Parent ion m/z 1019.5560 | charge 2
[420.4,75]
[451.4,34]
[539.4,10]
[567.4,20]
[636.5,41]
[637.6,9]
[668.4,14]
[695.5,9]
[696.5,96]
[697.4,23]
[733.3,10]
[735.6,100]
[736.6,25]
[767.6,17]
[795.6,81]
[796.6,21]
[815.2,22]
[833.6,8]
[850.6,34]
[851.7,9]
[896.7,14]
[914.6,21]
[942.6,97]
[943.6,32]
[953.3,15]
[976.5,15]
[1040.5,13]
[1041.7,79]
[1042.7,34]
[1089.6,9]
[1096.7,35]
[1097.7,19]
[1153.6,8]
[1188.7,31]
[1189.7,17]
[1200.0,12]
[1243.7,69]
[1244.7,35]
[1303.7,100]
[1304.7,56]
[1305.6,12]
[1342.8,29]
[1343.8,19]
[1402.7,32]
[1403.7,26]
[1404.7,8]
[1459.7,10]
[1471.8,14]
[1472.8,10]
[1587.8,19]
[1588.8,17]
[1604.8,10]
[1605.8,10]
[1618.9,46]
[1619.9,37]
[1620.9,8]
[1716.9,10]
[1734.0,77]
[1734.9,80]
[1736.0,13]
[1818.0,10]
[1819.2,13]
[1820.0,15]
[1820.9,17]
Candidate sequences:
* (itraq8)-DFEVFVFDVGQK(itraq8) 99%
Mods: an iTRAQ 8-plex tag on the N-terminus and an iTRAQ 8-plex tag on K12; Elemental formula: C82[13C]14H144N20[15N]2O26; Calculated mass: 2037.1033 Da; Precursor error: -2.8 ppm; Intensity explained: 77%; From protein: Di-N-acetylchitobiase (Ctbs, Q01460); Location: 42-53; Precursor neutral mass: 2037.097 Da; Stretches of unproven order: none
Interpreted peaks: 420.4 is b1 | 451.4 is y1 | 539.4 is a2 | 567.4 is b2 | 636.5 is y3 | 637.6 is y3 13C | 668.4 is a3 | 696.5 is b3 | 697.4 is b3 13C | 735.6 is y4 | 767.6 is a4 | 795.6 is b4 | 796.6 is b4 13C | 833.6 is y5-NH3 | 850.6 is y5 | 851.7 is y5 13C | 914.6 is a5 | 942.6 is b5 | 943.6 is b5 13C | 1041.7 is b6 | 1042.7 is b6 13C | 1096.7 is y7 | 1097.7 is y7 13C | 1188.7 is b7 | 1189.7 is b7 13C | 1243.7 is y8 | 1244.7 is y8 13C | 1303.7 is b8 | 1304.7 is b8 13C | 1342.8 is y9 | 1343.8 is y9 13C | 1402.7 is b9 | 1403.7 is b9 13C | 1459.7 is b10 | 1471.8 is y10 | 1472.8 is y10 13C | 1587.8 is b11 | 1588.8 is b11 13C | 1618.9 is y11 | 1619.9 is y11 13C

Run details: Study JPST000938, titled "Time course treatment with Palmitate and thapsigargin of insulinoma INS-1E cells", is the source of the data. The origin of the sample is Rattus rattus. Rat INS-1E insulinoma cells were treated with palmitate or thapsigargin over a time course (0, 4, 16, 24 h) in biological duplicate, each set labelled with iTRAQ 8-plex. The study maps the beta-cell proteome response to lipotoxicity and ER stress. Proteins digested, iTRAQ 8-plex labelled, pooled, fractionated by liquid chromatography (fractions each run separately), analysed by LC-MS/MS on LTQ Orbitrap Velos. Experimental condition: material: INS-1E insulinoma cells; strain: INS-1E. For digestion, trypsin was used. Mass spectrometer LTQ Orbitrap Velos, fragmentation CID. The fragment scans are low resolution (about ±0.5 m/z).